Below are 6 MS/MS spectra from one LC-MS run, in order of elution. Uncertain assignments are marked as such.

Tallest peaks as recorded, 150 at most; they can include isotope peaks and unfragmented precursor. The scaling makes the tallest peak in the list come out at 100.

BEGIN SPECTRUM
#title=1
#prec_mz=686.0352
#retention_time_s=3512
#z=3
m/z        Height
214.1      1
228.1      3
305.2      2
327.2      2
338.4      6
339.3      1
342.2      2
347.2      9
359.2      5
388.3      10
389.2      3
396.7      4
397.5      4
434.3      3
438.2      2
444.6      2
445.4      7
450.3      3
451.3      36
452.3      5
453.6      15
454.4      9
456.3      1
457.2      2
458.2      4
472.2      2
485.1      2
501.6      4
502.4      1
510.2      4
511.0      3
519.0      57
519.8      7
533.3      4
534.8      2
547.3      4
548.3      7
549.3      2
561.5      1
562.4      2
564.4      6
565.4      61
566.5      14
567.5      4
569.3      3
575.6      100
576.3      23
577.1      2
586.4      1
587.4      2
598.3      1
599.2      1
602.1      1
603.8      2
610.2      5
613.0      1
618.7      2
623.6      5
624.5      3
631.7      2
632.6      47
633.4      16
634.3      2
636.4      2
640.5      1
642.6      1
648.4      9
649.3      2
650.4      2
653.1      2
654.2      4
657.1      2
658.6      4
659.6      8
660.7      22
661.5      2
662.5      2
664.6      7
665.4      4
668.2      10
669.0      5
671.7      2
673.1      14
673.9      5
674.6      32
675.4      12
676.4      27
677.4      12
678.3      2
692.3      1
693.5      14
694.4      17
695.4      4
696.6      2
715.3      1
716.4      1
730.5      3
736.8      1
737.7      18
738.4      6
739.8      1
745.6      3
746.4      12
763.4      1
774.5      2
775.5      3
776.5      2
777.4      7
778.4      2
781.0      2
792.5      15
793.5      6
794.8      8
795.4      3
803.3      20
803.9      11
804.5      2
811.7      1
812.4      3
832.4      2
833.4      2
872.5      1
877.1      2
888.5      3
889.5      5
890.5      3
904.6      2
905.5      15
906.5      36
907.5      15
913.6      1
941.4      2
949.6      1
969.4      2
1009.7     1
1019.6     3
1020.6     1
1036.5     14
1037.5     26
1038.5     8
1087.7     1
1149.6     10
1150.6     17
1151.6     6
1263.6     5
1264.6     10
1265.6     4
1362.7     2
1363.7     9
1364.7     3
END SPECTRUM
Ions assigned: 451.3 (y1 +K[TMTpro]) | 565.4 (y2 +N) | 693.5 (y3 +Q) | 347.2 (y3^2) | 792.5 (y4 +V) | 907.5 (y5 +N[Deamidated]) | 576.3 (y7^2 +ML) | 533.3 (b2 +[TMTpro]-EV) | 648.4 (b3 +D) | 777.4 (b4 +E) | 905.5 (b5 +Q) | 1036.5 (b6 +M) | 519.0 (b6^2) | 1149.6 (b7 +L) | 575.6 (b7^2) | 1264.6 (b8 +N[Deamidated]) | 632.6 (b8^2) | 1363.7 (b9 +V) | 746.4 (b10^2 +Q) | 548.3 (y2-17) | 676.4 (y3-17) | 889.5 (y5-18) | 452.3 (y1 iso1) | 549.3 (y2-17 iso1) | 566.5 (y2 iso1) | 649.3 (b3 iso1) | 677.4 (y3-17 iso1) | 778.4 (b4 iso1) | 793.5 (y4 iso1) | 1265.6 (b8 iso1) | 1364.7 (b9 iso1)
Ranked matches:
- [TMTpro]-EVDEQMLN[Deamidated]VQNK[TMTpro] (confidence 0.99)
Modifications: a TMTpro tag on the N-terminus, deamidation on N8 and a TMTpro tag on K12 | Calculated mass: 2055.0804 Da | Explained intensity: 49% | Observed mass: 2055.084 Da | Order taken from the database: E1-V2

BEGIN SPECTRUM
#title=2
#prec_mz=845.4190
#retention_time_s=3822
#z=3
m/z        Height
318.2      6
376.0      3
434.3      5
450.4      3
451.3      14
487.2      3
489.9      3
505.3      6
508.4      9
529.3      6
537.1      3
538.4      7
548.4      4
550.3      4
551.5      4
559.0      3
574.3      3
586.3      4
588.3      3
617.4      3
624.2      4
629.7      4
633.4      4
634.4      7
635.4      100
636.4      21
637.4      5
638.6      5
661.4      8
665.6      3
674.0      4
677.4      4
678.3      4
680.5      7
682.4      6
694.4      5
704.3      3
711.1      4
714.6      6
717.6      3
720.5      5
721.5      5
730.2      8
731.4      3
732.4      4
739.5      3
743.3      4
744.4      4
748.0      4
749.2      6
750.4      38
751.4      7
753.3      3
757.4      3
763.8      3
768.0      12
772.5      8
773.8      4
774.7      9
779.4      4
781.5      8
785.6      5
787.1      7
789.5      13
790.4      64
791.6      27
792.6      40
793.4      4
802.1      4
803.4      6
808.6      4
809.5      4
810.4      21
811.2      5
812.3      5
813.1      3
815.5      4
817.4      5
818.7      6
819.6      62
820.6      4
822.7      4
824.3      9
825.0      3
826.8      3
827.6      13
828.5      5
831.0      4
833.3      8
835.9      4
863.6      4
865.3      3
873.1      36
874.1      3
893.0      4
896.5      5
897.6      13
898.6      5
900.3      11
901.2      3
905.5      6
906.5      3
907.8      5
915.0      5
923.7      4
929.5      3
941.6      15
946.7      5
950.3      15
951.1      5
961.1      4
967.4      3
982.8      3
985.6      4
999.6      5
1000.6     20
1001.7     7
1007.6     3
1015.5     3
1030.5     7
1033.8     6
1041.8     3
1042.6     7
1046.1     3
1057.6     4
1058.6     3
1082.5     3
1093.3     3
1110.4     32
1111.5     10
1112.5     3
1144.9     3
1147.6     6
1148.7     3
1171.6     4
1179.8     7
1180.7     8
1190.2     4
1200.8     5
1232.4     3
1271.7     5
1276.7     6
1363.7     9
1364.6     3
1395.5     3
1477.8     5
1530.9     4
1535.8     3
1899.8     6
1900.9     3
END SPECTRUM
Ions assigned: 451.3 (y1 +K[TMTpro]) | 538.4 (y2 +S) | 635.4 (y3 +P) | 750.4 (y4 +D) | 897.6 (y5 +F) | 1057.6 (y6 +C[Carbamidomethyl]) | 1171.6 (y7 +N) | 694.4 (y9^2 +ES) | 768.0 (y10^2 +M[Oxidation]) | 824.3 (y11^2 +I) | 873.1 (y12^2 +P) | 929.5 (y13^2 +L) | 1015.5 (y15^2 +N[Deamidated]G) | 505.3 (b2 +[TMTpro]-EA) | 677.4 (b4 +N[Deamidated]G) | 790.4 (b5 +L) | 1000.6 (b7 +PI) | 1147.6 (b8 +M[Oxidation]) | 1276.7 (b9 +E) | 1363.7 (b10 +S) | 1477.8 (b11 +N) | 819.6 (b12^2 +C[Carbamidomethyl]) | 1899.8 (b14 +FD) | 950.3 (b14^2) | 617.4 (y3-18) | 732.4 (y4-18) | 772.5 (b5-18) | 810.4 (b12-18^2) | 941.6 (b14-18^2) | 636.4 (y3 iso1) | 751.4 (y4 iso1) | 791.6 (b5 iso1) | 898.6 (y5 iso1) | 1001.7 (b7 iso1) | 1058.6 (y6 iso1) | 1148.7 (b8 iso1) | 1364.6 (b10 iso1) | 1900.9 (b14 iso1)
Ranked matches:
- [TMTpro]-EAN[Deamidated]GLPIM[Oxidation]ESNC[Carbamidomethyl]FDPSK[TMTpro] (confidence 0.95)
Modifications: a TMTpro tag on the N-terminus, deamidation on N3, oxidation on M8, carbamidomethylation on C12 and a TMTpro tag on K17 | Calculated mass: 2533.2326 Da | Explained intensity: 50% | Taxon: Homo sapiens | Observed mass: 2533.235 Da | Order taken from the database: E1-A2, N3-G4

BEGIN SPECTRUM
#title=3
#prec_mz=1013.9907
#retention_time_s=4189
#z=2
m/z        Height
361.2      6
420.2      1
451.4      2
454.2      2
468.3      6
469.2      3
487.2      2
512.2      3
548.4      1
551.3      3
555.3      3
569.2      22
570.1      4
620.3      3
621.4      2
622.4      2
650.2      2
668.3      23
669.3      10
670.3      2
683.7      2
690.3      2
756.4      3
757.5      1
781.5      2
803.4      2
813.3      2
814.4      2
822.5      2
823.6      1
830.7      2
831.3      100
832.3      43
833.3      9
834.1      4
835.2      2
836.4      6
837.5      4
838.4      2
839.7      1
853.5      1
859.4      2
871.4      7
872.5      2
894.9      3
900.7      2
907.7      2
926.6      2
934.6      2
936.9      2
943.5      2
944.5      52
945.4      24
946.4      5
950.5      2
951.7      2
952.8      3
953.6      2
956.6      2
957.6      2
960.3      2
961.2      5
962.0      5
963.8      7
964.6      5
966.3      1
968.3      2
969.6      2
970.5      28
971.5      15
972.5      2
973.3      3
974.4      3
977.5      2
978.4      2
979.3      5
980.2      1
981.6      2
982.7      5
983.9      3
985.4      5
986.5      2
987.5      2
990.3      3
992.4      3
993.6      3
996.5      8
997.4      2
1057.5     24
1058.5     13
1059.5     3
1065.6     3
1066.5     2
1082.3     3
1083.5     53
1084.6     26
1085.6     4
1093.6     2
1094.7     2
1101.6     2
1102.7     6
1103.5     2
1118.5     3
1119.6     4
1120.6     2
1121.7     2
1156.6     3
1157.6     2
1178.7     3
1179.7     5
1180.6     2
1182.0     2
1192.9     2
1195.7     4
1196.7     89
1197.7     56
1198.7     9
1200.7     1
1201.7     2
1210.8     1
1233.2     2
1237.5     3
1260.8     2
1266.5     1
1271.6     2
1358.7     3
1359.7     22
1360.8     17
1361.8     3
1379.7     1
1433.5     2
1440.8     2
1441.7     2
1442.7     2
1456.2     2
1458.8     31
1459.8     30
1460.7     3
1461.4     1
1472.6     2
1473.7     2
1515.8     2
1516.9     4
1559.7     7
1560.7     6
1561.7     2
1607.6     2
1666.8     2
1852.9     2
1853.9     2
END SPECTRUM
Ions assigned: 361.2 (y3 +GER) | 512.2 (y4 +C[Trioxidation]) | 569.2 (y5 +G) | 668.3 (y6 +V) | 831.3 (y7 +Y) | 944.5 (y8 +I) | 1057.5 (y9 +I) | 1156.6 (y10 +V) | 1358.7 (y12 +SD) | 1559.7 (y14 +SN) | 468.3 (b1 +[TMTpro]-Y) | 555.3 (b2 +S) | 756.4 (b4 +NS) | 871.4 (b5 +D) | 970.5 (b6 +V) | 1083.5 (b7 +I) | 1196.7 (b8 +I) | 1359.7 (b9 +Y) | 1458.8 (b10 +V) | 1515.8 (b11 +G) | 1852.9 (b14 +C[Trioxidation]GE) | 551.3 (y5-18) | 814.4 (y7-17) | 1065.6 (b7-18) | 1178.7 (b8-18) | 1179.7 (b8-17) | 570.1 (y5 iso1) | 757.5 (b4 iso1) | 832.3 (y7 iso1) | 872.5 (b5 iso1) | 945.4 (y8 iso1) | 971.5 (b6 iso1) | 1058.5 (y9 iso1) | 1084.6 (b7 iso1) | 1157.6 (y10 iso1) | 1180.6 (b8-17 iso1) | 1197.7 (b8 iso1) | 1360.8 (b9 iso1) | 1459.8 (b10 iso1) | 1560.7 (y14 iso1) | 1853.9 (b14 iso1)
Ranked matches:
- [TMTpro]-YSNSDVIIYVGC[Trioxidation]GER (confidence 0.90)
Modifications: a TMTpro tag on the N-terminus and trioxidation on C12 | Calculated mass: 2025.9638 Da | Explained intensity: 72% | Taxon: Homo sapiens | Observed mass: 2025.967 Da | Order taken from the database: G13-E14

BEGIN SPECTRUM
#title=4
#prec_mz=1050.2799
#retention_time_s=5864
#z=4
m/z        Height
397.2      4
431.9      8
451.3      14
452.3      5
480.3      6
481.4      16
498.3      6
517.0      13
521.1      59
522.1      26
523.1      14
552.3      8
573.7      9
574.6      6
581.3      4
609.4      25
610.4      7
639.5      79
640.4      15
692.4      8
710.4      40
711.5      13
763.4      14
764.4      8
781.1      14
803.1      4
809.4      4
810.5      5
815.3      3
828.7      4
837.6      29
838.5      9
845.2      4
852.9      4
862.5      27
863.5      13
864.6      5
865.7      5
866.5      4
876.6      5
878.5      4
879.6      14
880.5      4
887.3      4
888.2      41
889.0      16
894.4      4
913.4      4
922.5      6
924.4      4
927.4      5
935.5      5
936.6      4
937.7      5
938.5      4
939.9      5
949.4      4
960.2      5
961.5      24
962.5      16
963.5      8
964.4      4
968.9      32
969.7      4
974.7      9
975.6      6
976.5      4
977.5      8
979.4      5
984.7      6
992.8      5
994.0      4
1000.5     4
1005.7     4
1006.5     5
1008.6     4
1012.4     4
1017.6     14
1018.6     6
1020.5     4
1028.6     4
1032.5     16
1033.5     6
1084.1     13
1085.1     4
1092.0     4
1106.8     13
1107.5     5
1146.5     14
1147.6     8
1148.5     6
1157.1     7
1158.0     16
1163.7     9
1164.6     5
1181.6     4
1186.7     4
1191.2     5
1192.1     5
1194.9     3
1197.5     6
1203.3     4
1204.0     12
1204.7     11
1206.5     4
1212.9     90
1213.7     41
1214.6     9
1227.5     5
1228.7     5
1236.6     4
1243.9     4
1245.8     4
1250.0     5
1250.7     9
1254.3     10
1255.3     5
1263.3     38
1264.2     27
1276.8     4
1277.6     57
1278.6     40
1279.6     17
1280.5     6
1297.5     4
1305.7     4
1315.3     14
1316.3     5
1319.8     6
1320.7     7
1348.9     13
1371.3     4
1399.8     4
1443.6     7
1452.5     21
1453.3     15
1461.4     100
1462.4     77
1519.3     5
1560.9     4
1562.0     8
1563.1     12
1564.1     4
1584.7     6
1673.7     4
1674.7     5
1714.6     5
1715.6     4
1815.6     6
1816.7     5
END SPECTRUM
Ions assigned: 451.3 (y1 +K[TMTpro]) | 552.3 (y2 +T) | 609.4 (y3 +G) | 710.4 (y4 +T) | 809.4 (y5 +V) | 1106.8 (y17^2) | 1212.9 (y19^2 +PD) | 1263.3 (y20^2 +T) | 1319.8 (y21^2 +L) | 1461.4 (y24^2 +PEG) | 763.4 (b4) | 862.5 (b5 +V) | 431.9 (b5^2) | 961.5 (b6 +V) | 481.4 (b6^2) | 1032.5 (b7 +A) | 517.0 (b7^2) | 1146.5 (b8 +N) | 573.7 (b8^2) | 1277.6 (b9 +M) | 639.5 (b9^2) | 781.1 (b12^2 +PEG) | 837.6 (b13^2 +L) | 888.2 (b14^2 +T) | 1254.3 (y20-18^2) | 692.4 (y4-18 or y10^2) | 1452.5 (b24^2 or y24-18^2) | 452.3 (y1 iso1) | 610.4 (y3 iso1) | 711.5 (y4 iso1) | 764.4 (b4 iso1) | 863.5 (b5 iso1) | 962.5 (b6 iso1) | 1033.5 (b7 iso1) | 1147.6 (b8 iso1) | 1278.6 (b9 iso1)
Ranked matches:
- [TMTpro]-VTEEVVANMPEGLTPDLVQEAC[Carbamidomethyl]ESELN[Deamidated]EVTGTK[TMTpro] (confidence 0.55)
- [TMTpro]-VTEEVVANMPEGLTPDLVQ[Deamidated]EAC[Carbamidomethyl]ESELNEVTGTK[TMTpro] (confidence 0.10)
- [TMTpro]-VTEEVVANMPEGLTPDLVQEAC[Carbamidomethyl]ESELNEVTGTK[TMTpro] picked at isotope +1 (confidence 0.05)
Observed mass: 4197.090 Da

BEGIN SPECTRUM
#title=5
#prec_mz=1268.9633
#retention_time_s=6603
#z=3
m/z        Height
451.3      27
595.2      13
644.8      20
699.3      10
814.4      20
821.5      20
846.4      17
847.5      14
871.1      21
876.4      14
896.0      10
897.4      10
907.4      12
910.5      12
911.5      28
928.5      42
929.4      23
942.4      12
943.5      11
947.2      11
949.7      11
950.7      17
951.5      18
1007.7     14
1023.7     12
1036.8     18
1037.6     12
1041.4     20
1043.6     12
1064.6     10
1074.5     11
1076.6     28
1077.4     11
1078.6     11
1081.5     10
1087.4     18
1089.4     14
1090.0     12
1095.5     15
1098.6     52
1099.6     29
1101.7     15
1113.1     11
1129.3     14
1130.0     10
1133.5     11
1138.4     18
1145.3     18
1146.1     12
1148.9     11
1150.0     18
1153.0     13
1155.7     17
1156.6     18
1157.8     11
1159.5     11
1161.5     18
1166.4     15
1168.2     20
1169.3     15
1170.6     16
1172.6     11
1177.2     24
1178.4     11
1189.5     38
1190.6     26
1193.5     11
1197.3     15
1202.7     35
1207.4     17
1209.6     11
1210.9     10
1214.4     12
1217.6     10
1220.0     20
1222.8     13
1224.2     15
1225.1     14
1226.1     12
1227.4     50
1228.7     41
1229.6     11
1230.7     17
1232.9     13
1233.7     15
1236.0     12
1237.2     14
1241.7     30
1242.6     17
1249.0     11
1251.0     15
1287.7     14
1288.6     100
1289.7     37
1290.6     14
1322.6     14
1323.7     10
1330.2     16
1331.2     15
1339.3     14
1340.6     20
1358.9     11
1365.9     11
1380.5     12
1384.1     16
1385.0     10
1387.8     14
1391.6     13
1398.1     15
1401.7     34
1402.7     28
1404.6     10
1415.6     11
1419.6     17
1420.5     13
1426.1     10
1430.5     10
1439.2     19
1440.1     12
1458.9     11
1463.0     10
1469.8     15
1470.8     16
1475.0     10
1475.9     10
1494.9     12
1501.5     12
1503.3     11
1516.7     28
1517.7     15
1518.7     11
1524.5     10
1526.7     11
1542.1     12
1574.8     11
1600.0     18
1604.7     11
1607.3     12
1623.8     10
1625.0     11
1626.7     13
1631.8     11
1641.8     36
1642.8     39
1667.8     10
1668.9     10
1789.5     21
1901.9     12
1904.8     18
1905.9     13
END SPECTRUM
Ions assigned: 451.3 (y1 +K[TMTpro]) | 699.3 (y3 +TF) | 814.4 (y4 +D) | 928.5 (y5 +N) | 1098.6 (y7 +GL) | 1227.4 (y8 +E) | 1340.6 (y9 +I) | 1469.8 (y10 +E) | 1526.7 (y11 +G) | 1641.8 (y12 +N[Deamidated]) | 1007.7 (y15^2 +LC[Carbamidomethyl]V) | 1087.4 (y16^2 +C[Carbamidomethyl]) | 1202.7 (y18^2 +DN[Deamidated]) | 846.4 (b5) | 1076.6 (b7 +TE) | 1189.5 (b8 +L) | 1288.6 (b9 +V) | 1401.7 (b10 +L) | 1516.7 (b11 +D) | 1631.8 (b12 +N[Deamidated]) | 1904.8 (b14 +C[Carbamidomethyl]L) | 1439.2 (b23^2) | 911.5 (y5-17) | 1081.5 (y7-17) | 1623.8 (y12-18) | 1077.4 (b7 iso1) | 1099.6 (y7 iso1) | 1190.6 (b8 iso1) | 1402.7 (b10 iso1) | 1470.8 (y10 iso1) | 1517.7 (b11 iso1) | 1642.8 (y12 iso1) | 1905.9 (b14 iso1)
Ranked matches:
- [TMTpro]-SPEEVTELVLDN[Deamidated]C[Carbamidomethyl]LC[Carbamidomethyl]VN[Deamidated]GEIEGLNDTFK[TMTpro] (confidence 0.80)
Observed mass: 3803.868 Da

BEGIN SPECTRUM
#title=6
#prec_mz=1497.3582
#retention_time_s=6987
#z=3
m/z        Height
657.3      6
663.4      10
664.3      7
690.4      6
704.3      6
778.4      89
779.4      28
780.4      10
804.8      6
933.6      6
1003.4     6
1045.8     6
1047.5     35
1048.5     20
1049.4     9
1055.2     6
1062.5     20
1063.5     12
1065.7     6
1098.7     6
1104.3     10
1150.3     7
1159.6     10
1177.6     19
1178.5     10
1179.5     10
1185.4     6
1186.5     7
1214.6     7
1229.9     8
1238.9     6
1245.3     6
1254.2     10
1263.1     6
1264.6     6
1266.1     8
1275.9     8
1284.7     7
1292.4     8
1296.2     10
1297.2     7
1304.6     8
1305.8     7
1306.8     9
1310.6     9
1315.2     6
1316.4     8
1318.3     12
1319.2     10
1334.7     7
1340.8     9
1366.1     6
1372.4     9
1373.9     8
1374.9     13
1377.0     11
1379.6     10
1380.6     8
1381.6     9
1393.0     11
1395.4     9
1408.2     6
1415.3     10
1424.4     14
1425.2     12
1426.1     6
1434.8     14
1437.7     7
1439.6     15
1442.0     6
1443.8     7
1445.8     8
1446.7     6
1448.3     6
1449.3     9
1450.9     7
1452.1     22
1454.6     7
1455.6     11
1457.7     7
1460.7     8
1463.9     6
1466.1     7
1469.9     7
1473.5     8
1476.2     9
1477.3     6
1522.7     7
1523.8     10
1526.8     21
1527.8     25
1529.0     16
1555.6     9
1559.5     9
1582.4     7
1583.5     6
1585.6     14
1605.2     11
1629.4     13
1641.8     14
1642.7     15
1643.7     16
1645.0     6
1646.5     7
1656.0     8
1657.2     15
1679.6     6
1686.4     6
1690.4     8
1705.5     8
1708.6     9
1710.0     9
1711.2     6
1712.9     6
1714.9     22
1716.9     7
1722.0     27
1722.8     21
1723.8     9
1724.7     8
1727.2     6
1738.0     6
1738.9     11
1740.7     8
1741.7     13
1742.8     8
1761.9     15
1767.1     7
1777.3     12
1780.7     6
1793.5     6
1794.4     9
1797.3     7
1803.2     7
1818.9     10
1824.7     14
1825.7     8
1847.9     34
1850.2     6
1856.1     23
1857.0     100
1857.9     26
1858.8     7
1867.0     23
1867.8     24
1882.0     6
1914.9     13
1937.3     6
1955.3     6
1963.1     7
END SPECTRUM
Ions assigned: 704.3 (y6) | 1062.5 (y9 +MNL) | 1177.6 (y10 +D) | 1439.6 (y12 +FD) | 1526.8 (y13 +S) | 1641.8 (y14 +D) | 1740.7 (y15 +V) | 1856.1 (y33^2) | 663.4 (b3 +[TMTpro]-SRD) | 778.4 (b4 +N[Deamidated]) | 1047.5 (b7 +GPD) | 1318.3 (b21^2) | 1374.9 (b22^2 +I) | 1424.4 (b23^2 +V) | 779.4 (b4 iso1) | 1048.5 (b7 iso1) | 1063.5 (y9 iso1) | 1178.5 (y10 iso1) | 1642.7 (y14 iso1)
Ranked matches:
- [TMTpro]-SRDN[Deamidated]GPDGM[Oxidation]EPEGVIESNWNEIVDSFDDMNLSESLLR picked at isotope +2 (confidence 0.80)
- [TMTpro]-SRDNGPDGM[Oxidation]EPEGVIESN[Deamidated]WNEIVDSFDDMNLSESLLR picked at isotope +2 (confidence 0.05)
Taxon: Homo sapiens | Observed mass: 4489.053 Da (M+2 peak)

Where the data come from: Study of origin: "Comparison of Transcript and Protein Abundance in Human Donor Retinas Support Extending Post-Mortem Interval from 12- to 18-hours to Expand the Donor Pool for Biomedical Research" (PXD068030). Organism: Homo sapiens. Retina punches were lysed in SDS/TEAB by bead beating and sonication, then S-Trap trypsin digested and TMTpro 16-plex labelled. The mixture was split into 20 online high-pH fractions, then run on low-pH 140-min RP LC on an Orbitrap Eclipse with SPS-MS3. Sample details: material: retina (macular punch inferior to fovea); mixed in multiplex: post-mortem interval 12 h and 18 h, 7 donors; fraction: high pH fraction 21% acetonitrile. The proteins were cleaved with trypsin. The measurements used Orbitrap Eclipse as the mass spectrometer and CID for fragmentation. Fragments were measured at unit resolution, so match them within 0.5 m/z.